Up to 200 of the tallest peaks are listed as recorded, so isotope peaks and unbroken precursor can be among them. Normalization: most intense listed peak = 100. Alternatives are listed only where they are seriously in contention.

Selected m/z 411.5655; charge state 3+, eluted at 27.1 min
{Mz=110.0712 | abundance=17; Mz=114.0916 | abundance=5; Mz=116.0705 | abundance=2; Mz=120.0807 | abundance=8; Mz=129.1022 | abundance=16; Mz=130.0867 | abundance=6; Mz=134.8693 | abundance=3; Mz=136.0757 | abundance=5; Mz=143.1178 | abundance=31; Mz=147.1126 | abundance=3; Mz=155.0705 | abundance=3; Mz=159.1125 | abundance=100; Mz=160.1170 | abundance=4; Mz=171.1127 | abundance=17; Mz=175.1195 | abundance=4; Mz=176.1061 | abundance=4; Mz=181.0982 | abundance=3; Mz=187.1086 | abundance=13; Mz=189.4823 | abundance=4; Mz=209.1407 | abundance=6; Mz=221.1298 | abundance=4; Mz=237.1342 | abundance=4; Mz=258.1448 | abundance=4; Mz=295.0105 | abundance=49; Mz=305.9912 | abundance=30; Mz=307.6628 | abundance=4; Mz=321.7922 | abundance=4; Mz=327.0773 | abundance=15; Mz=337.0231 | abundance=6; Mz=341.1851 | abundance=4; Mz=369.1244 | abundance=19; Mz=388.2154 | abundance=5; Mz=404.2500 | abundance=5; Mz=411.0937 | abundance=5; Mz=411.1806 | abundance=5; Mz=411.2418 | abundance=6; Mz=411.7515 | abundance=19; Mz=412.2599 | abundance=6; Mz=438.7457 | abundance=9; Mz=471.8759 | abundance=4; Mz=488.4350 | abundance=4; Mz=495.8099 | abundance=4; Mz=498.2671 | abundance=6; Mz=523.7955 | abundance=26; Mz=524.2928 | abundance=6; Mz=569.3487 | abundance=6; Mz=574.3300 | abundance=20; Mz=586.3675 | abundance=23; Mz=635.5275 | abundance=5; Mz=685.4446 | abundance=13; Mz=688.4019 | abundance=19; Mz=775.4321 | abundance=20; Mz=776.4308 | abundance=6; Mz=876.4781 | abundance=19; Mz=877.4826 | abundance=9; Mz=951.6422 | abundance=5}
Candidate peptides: {"SVGLTSGINKEK": "confident"}
Elemental formula: C52H93N15O19
Error: -2.1 ppm
Taxon: Homo sapiens
Precursor neutral mass: 1231.675 Da
Order not shown by the fragments: S1-V2, G3-L4, G7-N9, K10-E11
Fragment ions:
- y_1-H2O+, 129.1022
- y_1-NH3+, 130.0867
- y_1+, 147.1126
- a_2+, 159.1125
- a_2+ M+1, 160.1170
- b_2+, 187.1086
- y_2-H2O+, 258.1448
- y_7++, 388.2154
- y_3+, 404.2500
- y_8++, 438.7457
- y_10++, 523.7955
- y_10++ M+1, 524.2928
- y_6+, 688.4019
- y_7+, 775.4321
- y_7+ M+1, 776.4308
- y_8+, 876.4781
- y_8+ M+1, 877.4826

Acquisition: Derived from Homo sapiens. Proteins were cut into peptides with trypsin. Method used for fragmentation: HCD.